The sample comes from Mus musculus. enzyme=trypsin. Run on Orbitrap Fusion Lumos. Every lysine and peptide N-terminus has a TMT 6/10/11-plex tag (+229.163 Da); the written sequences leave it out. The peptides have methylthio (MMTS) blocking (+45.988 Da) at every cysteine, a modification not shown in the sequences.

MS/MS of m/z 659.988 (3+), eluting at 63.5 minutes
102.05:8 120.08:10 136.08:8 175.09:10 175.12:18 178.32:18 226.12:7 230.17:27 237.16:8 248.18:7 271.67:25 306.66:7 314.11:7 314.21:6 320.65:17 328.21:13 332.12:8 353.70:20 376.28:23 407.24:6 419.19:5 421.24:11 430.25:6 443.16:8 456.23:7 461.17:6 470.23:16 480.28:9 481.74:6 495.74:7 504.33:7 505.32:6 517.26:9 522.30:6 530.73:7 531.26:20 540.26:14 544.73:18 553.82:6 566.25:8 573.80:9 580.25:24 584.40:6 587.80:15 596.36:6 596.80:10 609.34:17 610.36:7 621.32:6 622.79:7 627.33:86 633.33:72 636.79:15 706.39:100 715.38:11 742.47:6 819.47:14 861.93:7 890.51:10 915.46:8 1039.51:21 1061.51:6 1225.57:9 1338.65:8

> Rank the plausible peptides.
SRS(ph)IGECALPSAYIR
P(correct): 0.85
Close rivals: S(ph)RSIGECALPSAYIR - 0.15
Positional isomers that this scan does not fully resolve.

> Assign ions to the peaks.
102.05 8 immonium E
120.08 10 unknown
136.08 8 immonium Y
175.09 10 unknown
175.12 18 y1
178.32 18 unknown
226.12 7 unknown
230.17 27 cleaved tag
237.16 8 b2++
248.18 7 unknown
271.67 25 b3-H3PO4++
306.66 7 unknown
314.11 7 unknown
314.21 6 unknown
320.65 17 b3++
328.21 13 b4-H3PO4++
332.12 8 unknown
353.70 20 y6++
376.28 23 unknown
407.24 6 unknown
419.19 5 int. PSAY
421.24 11 b6-H3PO4++
430.25 6 unknown
443.16 8 unknown
456.23 7 unknown
461.17 6 unknown
470.23 16 b6++
480.28 9 unknown
481.74 6 unknown
495.74 7 b7-H3PO4++
504.33 7 unknown
505.32 6 unknown
517.26 9 unknown
522.30 6 y4
530.73 7 unknown
531.26 20 b8-H3PO4++
540.26 14 unknown
544.73 18 b7++
553.82 6 unknown
566.25 8 unknown
573.80 9 unknown
580.25 24 b8++
584.40 6 unknown
587.80 15 b9-H3PO4++
596.36 6 unknown
596.80 10 unknown
609.34 17 y5
610.36 7 unknown
621.32 6 unknown
622.79 7 unknown
627.33 86 precursor-H3PO4+++
633.33 72 unknown
636.79 15 b9++
706.39 100 y6
715.38 11 unknown
742.47 6 unknown
819.47 14 y7
861.93 7 unknown
890.51 10 y8
915.46 8 unknown
1039.51 21 y9
1061.51 6 b8-H3PO4
1225.57 9 y11
1338.65 8 y12

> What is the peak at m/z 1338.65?
The signal at m/z 1338.65 corresponds to y12, namely the last 12 residues (IGECALPSAYIR), charge 1+.

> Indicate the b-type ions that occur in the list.
b2, b3, b6, b7, b8 and b9.

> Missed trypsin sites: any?
Uncut after R2; total 1.

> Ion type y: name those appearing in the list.
y1, y4, y5, y6, y7, y8, y9, y11 and y12.